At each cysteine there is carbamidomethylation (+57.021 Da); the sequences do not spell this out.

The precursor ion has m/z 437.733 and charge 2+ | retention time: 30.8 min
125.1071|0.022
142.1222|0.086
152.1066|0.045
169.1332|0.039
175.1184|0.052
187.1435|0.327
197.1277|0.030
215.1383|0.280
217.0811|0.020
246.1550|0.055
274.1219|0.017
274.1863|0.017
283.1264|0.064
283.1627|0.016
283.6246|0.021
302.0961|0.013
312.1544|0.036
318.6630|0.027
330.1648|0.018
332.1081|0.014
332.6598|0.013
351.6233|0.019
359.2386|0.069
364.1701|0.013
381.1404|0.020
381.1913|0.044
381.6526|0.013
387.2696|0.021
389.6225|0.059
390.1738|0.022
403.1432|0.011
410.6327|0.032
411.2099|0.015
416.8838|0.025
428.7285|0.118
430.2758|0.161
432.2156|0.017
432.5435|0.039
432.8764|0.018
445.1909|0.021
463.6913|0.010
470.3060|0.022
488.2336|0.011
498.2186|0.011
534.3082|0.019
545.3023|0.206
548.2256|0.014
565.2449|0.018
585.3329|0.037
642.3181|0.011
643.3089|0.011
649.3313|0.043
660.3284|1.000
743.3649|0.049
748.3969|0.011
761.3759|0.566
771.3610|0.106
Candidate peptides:
1. LTDDALAR 99%
Mods: none
Chemical formula: C36H63N11O14
Theoretical neutral mass: 873.4556 Da
Species: Homo sapiens
Precursor neutral mass: 873.451 Da
Annotation: y1 = 175.1184, y2 = 246.1550, y3 = 359.2386, y4 = 430.2758, y5 = 545.3023, y6 = 660.3284, y7 = 761.3759, y7^2 = 381.1913, b2 = 215.1383, b3 = 330.1648, b4 = 445.1909, y6-H2O = 642.3181, y7-H2O = 743.3649, b2-H2O = 197.1277, b3-H2O = 312.1544, b5-H2O = 498.2186, a2 = 187.1435, p-H2O^2 = 428.7285, internal-TD = 217.0811, internal-DDA = 302.0961, internal-TDD = 332.1081, internal-TDDA = 403.1432

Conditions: The sample derives from Homo sapiens. Fragmentation was done with HCD.